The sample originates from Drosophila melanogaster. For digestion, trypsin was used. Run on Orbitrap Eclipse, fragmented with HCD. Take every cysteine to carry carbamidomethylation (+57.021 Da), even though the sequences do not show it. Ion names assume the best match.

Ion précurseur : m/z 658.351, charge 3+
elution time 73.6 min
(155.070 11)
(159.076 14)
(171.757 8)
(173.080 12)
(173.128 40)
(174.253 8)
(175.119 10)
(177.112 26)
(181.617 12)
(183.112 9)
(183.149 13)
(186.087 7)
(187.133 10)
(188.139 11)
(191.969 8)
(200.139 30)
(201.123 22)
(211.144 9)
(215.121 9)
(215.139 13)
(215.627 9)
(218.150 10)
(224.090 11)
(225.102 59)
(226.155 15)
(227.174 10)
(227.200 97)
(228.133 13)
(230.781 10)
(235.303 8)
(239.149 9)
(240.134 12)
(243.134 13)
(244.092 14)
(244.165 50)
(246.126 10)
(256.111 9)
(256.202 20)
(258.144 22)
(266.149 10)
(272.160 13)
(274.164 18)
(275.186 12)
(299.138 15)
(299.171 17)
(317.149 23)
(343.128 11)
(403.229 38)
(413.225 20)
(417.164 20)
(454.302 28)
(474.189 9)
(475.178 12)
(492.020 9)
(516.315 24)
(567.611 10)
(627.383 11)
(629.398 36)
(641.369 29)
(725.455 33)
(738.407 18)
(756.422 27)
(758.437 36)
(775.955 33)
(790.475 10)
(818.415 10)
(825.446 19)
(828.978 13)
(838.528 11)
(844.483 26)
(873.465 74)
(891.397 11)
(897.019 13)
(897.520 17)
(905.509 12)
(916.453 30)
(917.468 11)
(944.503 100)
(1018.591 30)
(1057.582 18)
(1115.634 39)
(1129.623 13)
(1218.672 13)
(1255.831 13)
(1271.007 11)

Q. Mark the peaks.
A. y2 = 218.150, y4 = 403.229, y5 = 516.315, y6 = 629.398, y7 = 758.437, y8 = 873.465, y9 = 944.503, y10 = 1057.582, b2 = 228.133, b6 = 627.383, b7 = 756.422, b8 = 916.453, y2-NH3 = 201.123, y3-NH3 = 272.160, b7-H2O = 738.407, a2 = 200.139, int(INA) = 299.171

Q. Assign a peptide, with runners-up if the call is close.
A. NIKTVAECLADELINAAK
P(correct): 99%

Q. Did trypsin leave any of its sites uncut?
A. n = 1; after K3.

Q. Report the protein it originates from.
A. Small ribosomal subunit protein uS7B (RpS5b, Q9VFE4), residues 191 to 208.

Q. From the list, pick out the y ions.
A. y2, y4, y5, y6, y7, y8, y9 and y10.

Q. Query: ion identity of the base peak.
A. m/z 944.503 is assigned as y9, that is, the last 9 residues (ADELINAAK), charge 1+.